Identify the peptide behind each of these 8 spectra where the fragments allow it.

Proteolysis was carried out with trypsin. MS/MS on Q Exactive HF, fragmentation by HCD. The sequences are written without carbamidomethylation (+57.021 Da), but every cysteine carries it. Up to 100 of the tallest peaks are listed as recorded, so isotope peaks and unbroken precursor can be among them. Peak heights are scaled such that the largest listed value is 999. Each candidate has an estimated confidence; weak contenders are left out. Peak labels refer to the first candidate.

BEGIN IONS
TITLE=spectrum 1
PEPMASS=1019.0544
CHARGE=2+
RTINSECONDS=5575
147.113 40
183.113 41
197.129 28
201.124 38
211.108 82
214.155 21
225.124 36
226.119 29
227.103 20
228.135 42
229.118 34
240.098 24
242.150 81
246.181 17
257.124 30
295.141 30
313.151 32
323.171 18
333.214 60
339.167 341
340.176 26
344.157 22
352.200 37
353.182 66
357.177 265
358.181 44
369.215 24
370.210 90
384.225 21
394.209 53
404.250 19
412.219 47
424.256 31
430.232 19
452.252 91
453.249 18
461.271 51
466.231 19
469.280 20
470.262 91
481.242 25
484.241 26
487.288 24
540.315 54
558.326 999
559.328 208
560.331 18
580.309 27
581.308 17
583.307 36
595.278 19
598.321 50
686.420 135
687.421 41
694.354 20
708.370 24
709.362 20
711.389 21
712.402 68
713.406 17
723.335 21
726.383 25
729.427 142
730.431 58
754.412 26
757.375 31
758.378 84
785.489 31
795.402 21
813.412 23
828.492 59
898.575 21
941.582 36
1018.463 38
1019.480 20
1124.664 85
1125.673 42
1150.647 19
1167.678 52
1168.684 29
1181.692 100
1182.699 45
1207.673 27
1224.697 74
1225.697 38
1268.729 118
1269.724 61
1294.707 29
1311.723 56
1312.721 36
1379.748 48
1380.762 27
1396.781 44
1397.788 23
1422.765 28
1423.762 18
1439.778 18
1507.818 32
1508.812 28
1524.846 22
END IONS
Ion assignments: y1 147.113 | y2 246.181 | y3 333.214 | y4 404.250 | y5 461.271 | y6 558.326 | y7 729.427 | y8 828.492 | y9 941.582 | y11 1167.678 | y12 1224.697 | y13 1311.723 | y14 1439.778 | b2 229.118 | b3 357.177 | b4 470.262 | b5 598.321 | b6 726.383 | b7 813.412 | y6-H2O 540.315 | y7-NH3 712.402 | y11-NH3 1150.647 | y12-NH3 1207.673 | y13-NH3 1294.707 | y14-NH3 1422.765 | y14-H2O(2+) 711.389 | b2-H2O 211.108 | b3-H2O 339.167 | b4-H2O 452.252 | b5-H2O 580.309 | b6-H2O 708.370 | b7-H2O 795.402 | a2 201.124 | int. QL-CO 214.155 | int. PGA 226.119 | int. PE 227.103 | int. VQ 228.135 | int. QL 242.150 | int. QQ 257.124 | int. PGAS 313.151 | int. QQS 344.157 | int. QLQ 370.210 | int. PGASV 412.219 | int. VQLQ 469.280 | b3 M+1 358.181 | y6 M+1 559.328 | y6 M+2 560.331 | b5-H2O M+1 581.308 | y7-NH3 M+1 713.406 | y7 M+1 730.431 | y11 M+1 1168.684 | y12 M+1 1225.697 | y13 M+1 1312.721 | y14-NH3 M+1 1423.762
Assignment: EVQLQQSGPELVK[Carbamyl]PGASVK
Certainty: strong
Also possible: none
Calculated mass: 2036.0902 Da; Error: +2.0 ppm; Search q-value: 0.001

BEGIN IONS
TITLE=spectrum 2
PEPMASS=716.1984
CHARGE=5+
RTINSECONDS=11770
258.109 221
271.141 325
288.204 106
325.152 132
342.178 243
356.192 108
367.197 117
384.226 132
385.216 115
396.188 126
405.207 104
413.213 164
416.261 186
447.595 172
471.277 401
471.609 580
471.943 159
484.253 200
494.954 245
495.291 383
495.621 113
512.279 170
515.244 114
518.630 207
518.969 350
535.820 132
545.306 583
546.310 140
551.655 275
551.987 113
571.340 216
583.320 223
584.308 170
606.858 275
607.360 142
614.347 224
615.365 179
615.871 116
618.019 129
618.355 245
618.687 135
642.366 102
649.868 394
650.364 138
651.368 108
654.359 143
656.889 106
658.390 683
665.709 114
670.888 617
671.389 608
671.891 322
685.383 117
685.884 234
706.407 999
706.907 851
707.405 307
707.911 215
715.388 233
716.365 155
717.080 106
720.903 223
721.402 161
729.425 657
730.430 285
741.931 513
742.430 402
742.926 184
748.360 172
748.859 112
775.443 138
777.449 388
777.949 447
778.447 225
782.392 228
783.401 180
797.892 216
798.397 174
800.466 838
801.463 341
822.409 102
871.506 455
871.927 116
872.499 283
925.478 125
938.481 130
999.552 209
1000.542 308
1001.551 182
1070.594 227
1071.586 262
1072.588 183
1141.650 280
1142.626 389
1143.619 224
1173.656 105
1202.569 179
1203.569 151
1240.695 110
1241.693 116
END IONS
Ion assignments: y2 288.204 | y3 416.261 | y4 545.306 | y5 658.390 | y6 729.425 | y7 800.466 | y8 871.506 | y9 1000.542 | y10 1071.586 | y11 1142.626 | y12 1241.693 | b8 775.443 | b9 872.499 | b11(2+) 535.820 | b12(2+) 571.340 | b13(2+) 606.858 | b14(2+) 670.888 | b15(2+) 706.407 | b16(2+) 741.931 | b17(2+) 777.449 | int. EQ 258.109 | int. AAQ 271.141 | int. AAQA 342.178 | y4 M+1 546.310 | b13(2+) M+1 607.360 | b14(2+) M+1 671.389 | b14(2+) M+2 671.891 | b15(2+) M+1 706.907 | b15(2+) M+2 707.405 | b15(2+) M+3 707.911 | y6 M+1 730.430 | b16(2+) M+1 742.430 | b16(2+) M+2 742.926 | b17(2+) M+1 777.949 | b17(2+) M+2 778.447 | y7 M+1 801.463 | y9 M+1 1001.551 | y10 M+1 1072.588 | y11 M+1 1143.619
Assignment: LPVSLAGHPVVAAQAAAVQAAAAQAAVAAQ[Deamidated]AAALEQLR at M+1
Certainty: strong
Also possible: none
Calculated mass: 3574.9584 Da

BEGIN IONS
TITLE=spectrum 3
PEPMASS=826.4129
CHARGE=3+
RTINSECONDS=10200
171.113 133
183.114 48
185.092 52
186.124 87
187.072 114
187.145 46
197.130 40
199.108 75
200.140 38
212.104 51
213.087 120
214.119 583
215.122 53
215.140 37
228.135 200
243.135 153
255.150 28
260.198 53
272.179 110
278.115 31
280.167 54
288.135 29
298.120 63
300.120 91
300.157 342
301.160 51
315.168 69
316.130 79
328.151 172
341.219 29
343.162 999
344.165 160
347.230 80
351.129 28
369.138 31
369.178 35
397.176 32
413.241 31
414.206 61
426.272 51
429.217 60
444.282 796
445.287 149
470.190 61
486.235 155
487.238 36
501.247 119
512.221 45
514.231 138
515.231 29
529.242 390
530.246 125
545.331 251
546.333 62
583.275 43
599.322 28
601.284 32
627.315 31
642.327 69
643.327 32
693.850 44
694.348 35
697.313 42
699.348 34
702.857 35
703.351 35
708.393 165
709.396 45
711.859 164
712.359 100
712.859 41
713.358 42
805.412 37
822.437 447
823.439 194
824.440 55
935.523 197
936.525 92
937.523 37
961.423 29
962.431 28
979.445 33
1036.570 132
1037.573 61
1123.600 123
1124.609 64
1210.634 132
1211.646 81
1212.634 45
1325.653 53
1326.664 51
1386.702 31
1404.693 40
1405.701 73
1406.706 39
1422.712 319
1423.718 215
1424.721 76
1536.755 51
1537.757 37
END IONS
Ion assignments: y2 260.198 | y3 347.230 | y4 444.282 | y5 545.331 | y6 708.393 | y7 822.437 | y8 935.523 | y9 1036.570 | y10 1123.600 | y11 1210.634 | y12 1325.653 | y13 1422.712 | y13(2+) 711.859 | y14 1536.755 | y19(3+) 712.359 | b2 214.119 | b3 343.162 | b4 529.242 | b5 642.327 | b6 699.348 | y4-H2O 426.272 | y7-NH3 805.412 | y13-H2O 1404.693 | y13-H2O(2+) 702.857 | a2 186.124 | a3 315.168 | a4 501.247 | int. IG 171.113 | int. PS 185.092 | int. GE 187.072 | int. TI-CO 187.145 | int. TI-H2O 197.130 | int. TP 199.108 | int. IN-CO 200.140 | int. NP 212.104 | int. PD 213.087 | int. TI 215.140 | int. IN 228.135 | int. LE 243.135 | int. NY 278.115 | int. EW-CO 288.135 | int. EW-H2O 298.120 | int. PDS 300.120 | int. IGE 300.157 | int. EW 316.130 | int. IGEI 413.241 | int. LEW 429.217 | int. EWIG 486.235 | int. PDSSTI 601.284 | b2 M+1 215.122 | int. IGE M+1 301.160 | b3 M+1 344.165 | y4 M+1 445.287 | int. EWIG M+1 487.238 | b4 M+1 530.246 | y5 M+1 546.333 | b5 M+1 643.327 | y6 M+1 709.396 | y7 M+1 823.439 | y7 M+2 824.440 | y8 M+1 936.525 | y8 M+2 937.523 | y9 M+1 1037.573 | y10 M+1 1124.609 | y11 M+1 1211.646 | y12 M+1 1326.664 | y13 M+1 1423.718 | y13 M+2 1424.721 | y14 M+1 1537.757
Assignment: [Carbamyl]-GLEWIGEINPDSSTINYTPSLK
Certainty: strong
Also possible: none
Calculated mass: 2476.2122 Da; Error: +1.9 ppm; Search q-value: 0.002

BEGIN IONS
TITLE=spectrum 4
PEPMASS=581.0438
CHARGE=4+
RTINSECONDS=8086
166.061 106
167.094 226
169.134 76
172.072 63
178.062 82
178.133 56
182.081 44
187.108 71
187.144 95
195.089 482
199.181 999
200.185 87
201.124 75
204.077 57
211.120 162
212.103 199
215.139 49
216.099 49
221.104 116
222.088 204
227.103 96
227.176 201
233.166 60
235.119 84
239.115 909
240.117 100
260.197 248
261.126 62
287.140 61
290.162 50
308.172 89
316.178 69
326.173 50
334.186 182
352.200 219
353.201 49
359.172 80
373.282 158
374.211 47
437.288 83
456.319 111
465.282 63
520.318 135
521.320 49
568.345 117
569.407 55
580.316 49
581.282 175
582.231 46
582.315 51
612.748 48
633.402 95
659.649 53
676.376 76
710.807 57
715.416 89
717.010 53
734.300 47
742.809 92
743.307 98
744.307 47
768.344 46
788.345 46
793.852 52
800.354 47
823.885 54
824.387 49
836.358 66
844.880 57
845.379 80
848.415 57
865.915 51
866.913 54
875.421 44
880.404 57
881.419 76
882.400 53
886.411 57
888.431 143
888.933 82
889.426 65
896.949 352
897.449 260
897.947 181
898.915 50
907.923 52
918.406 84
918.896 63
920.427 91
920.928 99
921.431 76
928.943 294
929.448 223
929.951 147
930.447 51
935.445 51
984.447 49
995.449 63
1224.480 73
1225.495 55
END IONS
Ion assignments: y2 260.197 | y3 373.282 | y3(2+) 187.144 | y4 520.318 | y5 633.402 | y16(2+) 928.943 | b2 227.176 | b4 465.282 | b6 676.376 | b15(2+) 844.880 | y4-CH4SO 456.319 | y5-CH4SO 569.407 | y16-CH4SO(2+) 896.949 | y16-NH3(2+) 920.427 | a2 199.181 | a4 437.288 | int. ITH-H2O 334.186 | int. ITH 352.200 | int. PNF 359.172 | int. IM[Oxidation]L 374.211 | a2 M+1 200.185 | int. ITH M+1 353.201 | y4 M+1 521.320 | b15(2+) M+1 845.379 | y16-CH4SO(2+) M+1 897.449 | y16-CH4SO(2+) M+2 897.947 | y16-NH3(2+) M+1 920.928 | y16-NH3(2+) M+2 921.431 | y16(2+) M+1 929.448 | y16(2+) M+2 929.951 | y16(2+) M+3 930.447
Assignment: IITHPNFNGNTLDNDIM[Oxidation]LIK with a sodium ion in place of a proton (+21.982 Da) (unlocalised)
Certainty: weak
Also possible: none

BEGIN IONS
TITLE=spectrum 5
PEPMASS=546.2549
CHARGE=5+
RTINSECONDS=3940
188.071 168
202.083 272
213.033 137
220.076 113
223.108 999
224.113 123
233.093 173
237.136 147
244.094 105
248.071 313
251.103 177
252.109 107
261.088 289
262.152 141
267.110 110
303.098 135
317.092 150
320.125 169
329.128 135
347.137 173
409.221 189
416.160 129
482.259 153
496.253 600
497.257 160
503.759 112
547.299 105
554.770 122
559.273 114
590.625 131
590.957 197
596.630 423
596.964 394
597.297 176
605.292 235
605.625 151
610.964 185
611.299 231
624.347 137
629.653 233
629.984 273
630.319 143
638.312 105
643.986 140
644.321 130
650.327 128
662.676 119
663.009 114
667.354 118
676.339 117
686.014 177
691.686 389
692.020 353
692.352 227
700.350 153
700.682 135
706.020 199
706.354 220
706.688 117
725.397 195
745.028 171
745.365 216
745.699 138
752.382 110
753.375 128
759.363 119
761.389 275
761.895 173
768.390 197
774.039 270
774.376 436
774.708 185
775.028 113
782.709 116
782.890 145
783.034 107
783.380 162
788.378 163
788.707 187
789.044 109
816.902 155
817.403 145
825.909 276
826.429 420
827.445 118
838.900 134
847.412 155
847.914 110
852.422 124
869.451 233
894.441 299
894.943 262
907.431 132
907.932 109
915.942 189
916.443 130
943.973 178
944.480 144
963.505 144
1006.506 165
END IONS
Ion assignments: none made
Assignment: unidentified

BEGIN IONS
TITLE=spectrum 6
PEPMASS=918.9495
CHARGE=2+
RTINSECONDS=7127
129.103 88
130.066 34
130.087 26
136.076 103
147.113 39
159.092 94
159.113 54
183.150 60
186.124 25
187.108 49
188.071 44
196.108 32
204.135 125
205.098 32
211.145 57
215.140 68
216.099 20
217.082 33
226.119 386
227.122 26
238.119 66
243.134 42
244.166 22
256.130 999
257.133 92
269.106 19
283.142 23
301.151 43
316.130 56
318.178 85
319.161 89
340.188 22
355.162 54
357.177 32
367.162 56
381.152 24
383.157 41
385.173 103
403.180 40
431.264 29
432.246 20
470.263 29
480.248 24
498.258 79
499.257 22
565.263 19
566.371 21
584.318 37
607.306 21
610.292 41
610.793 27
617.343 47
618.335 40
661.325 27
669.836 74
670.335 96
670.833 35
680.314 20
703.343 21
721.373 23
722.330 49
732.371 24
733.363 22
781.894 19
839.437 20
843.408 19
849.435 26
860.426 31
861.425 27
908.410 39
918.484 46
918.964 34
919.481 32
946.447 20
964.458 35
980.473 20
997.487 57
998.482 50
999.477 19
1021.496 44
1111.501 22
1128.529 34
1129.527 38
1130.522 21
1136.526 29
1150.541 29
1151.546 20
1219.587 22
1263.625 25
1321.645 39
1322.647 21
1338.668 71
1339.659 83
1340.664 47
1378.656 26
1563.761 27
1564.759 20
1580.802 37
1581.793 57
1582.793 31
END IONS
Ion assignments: none made
Assignment: unknown

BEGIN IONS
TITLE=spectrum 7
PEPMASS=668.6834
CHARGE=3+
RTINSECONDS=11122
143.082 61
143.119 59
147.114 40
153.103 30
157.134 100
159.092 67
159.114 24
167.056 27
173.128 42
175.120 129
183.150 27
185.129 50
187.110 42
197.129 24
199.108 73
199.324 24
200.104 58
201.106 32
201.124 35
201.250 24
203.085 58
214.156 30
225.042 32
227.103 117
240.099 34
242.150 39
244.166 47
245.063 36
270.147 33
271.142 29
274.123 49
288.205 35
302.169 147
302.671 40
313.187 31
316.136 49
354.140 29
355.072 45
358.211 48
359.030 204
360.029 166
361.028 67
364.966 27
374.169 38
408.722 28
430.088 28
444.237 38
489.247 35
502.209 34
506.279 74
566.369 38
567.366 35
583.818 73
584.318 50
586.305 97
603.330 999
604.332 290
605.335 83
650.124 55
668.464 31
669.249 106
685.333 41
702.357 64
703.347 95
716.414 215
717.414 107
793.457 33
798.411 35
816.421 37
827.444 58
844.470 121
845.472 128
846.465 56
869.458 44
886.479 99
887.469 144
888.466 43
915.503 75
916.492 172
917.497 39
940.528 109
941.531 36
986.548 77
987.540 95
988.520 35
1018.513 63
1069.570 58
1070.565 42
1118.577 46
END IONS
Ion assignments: y1 175.120 | y2 288.205 | y4 506.279 | y5 603.330 | y5(2+) 302.169 | y6 716.414 | y7 844.470 | y8 915.503 | y9 986.548 | b2 185.129 | b3 313.187 | b6 703.347 | b7 816.421 | b8 887.469 | b9 1018.513 | y3-NH3 358.211 | y4-NH3 489.247 | y5-NH3 586.305 | y7-NH3 827.444 | b6-H2O 685.333 | b7-H2O 798.411 | b8-H2O 869.458 | a2 157.134 | int. AA 143.082 | int. SI-CO 173.128 | int. AQ 200.104 | int. SI 201.124 | int. AM 203.085 | int. LQ-CO 214.156 | int. LQ 242.150 | int. AAQ 271.142 | int. AMA 274.123 | int. PMS 316.136 | y5(2+) M+1 302.671 | y5 M+1 604.332 | y5 M+2 605.335 | y6 M+1 717.414 | y7 M+1 845.472 | b8 M+1 888.466
Assignment: ALQQN[Deamidated]FLAMAAQLPMSIR
Certainty: moderate
Also possible: ALQQ[Deamidated]NFLAMAAQLPMSIR - very weak
The peaks do not settle the modification site.

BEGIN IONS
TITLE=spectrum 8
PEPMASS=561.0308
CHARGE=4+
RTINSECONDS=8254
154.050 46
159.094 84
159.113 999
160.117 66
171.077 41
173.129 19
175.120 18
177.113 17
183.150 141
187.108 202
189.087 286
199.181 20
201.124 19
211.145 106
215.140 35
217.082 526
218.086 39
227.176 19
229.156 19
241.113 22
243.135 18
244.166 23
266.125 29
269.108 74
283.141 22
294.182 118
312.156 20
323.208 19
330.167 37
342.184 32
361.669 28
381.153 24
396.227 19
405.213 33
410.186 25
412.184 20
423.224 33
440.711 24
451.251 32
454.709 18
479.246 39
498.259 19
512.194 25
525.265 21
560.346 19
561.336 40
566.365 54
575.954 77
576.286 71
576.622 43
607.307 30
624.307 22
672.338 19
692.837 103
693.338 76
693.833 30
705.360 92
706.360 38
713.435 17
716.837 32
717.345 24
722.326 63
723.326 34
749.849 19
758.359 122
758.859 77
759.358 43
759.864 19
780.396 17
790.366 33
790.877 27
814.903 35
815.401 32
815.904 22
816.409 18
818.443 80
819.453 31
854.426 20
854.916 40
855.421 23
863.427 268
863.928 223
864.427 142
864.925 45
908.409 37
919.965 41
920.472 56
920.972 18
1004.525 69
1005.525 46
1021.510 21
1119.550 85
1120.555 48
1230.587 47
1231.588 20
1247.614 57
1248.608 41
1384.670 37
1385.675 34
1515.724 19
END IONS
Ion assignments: y2 294.182 | y3 423.224 | y6 705.360 | y7 818.443 | y8 1004.525 | y9 1119.550 | y10 1247.614 | y10(2+) 624.307 | y11 1384.670 | y11(2+) 692.837 | y12 1515.724 | y12(2+) 758.359 | y13(2+) 814.903 | y14(2+) 863.427 | y14(3+) 575.954 | y15(2+) 919.965 | b2 187.108 | y3-H2O 405.213 | y10-NH3 1230.587 | y12-NH3(2+) 749.849 | y14-H2O(2+) 854.426 | y14-NH3(2+) 854.916 | b5-H2O 498.259 | a2 159.113 | int. LP-CO 183.150 | int. SE-CO 189.087 | int. LP 211.145 | int. EL-CO 215.140 | int. SE 217.082 | int. MH-CO 241.113 | int. EL 243.135 | int. HQ 266.125 | int. MH 269.108 | int. N[Ammonia-loss]GK 283.141 | int. SEL-H2O 312.156 | int. SEL 330.167 | int. PIM 342.184 | int. HQD 381.153 | int. LN[Ammonia-loss]GK 396.227 | int. N[Ammonia-loss]GKE 412.184 | int. PIMH 479.246 | int. MHQD 512.194 | int. PIMHQ 607.307 | immonium W 159.094 | a2 M+1 160.117 | int. SE M+1 218.086 | y14(3+) M+1 576.286 | y14(3+) M+2 576.622 | y11(2+) M+1 693.338 | y6 M+1 706.360 | y12(2+) M+1 758.859 | y12(2+) M+2 759.358 | y12(2+) M+3 759.864 | y13(2+) M+1 815.401 | y13(2+) M+2 815.904 | y13(2+) M+3 816.409 | y7 M+1 819.453 | y14-NH3(2+) M+1 855.421 | y14(2+) M+1 863.928 | y14(2+) M+2 864.427 | y14(2+) M+3 864.925 | y15(2+) M+1 920.472 | y15(2+) M+2 920.972 | y8 M+1 1005.525 | y9 M+1 1120.555 | y10-NH3 M+1 1231.588 | y10 M+1 1248.608 | y11 M+1 1385.675
Assignment: SVSELPIMHQDWLN[Ammonia-loss]GKEFK
Certainty: moderate
Also possible: none